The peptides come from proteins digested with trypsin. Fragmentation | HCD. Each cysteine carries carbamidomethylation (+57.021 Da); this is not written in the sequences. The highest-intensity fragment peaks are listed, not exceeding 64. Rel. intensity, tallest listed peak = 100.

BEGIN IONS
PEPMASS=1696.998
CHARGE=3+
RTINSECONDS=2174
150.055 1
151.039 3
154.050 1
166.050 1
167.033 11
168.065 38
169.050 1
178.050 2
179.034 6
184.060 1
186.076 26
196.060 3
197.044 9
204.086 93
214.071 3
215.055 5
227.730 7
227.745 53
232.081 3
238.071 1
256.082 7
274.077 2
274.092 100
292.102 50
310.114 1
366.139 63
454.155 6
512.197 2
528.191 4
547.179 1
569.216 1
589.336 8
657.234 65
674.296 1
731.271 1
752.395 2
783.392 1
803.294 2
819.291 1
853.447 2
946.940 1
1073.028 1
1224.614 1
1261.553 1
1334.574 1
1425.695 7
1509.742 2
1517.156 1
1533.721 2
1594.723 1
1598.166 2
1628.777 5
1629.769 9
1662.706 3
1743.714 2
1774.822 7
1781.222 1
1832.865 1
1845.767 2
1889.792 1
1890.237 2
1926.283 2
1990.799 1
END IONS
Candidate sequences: {"N[+3663.2856]ESLETYPLTMK": 0.90}
Chemical formula: C202H326N24O123S; Monoisotopic mass: 5087.9713 Da; Intensity explained: 75%; Precursor neutral mass: 5087.972 Da
Explained peaks: 274.092: NeuAc-H2O oxonium, 204.086: HexNAc oxonium, 657.234: HexHexNAcNeuAc oxonium, 366.139: HexHexNAc oxonium, 292.102: NeuAc oxonium, 168.065: HexNAc-2H2O oxonium, 186.076: HexNAc-H2O oxonium, 1629.769: Y1 13C, 589.336: y5, 1425.695: Y0, 1774.822: Y1+Fuc, 1628.777: Y1, 528.191: Hex2HexNAc oxonium, 512.197: HexHexNAcFuc oxonium, 752.395: y6, 853.447: y7, 1261.553: b11-H2O, 674.296: b6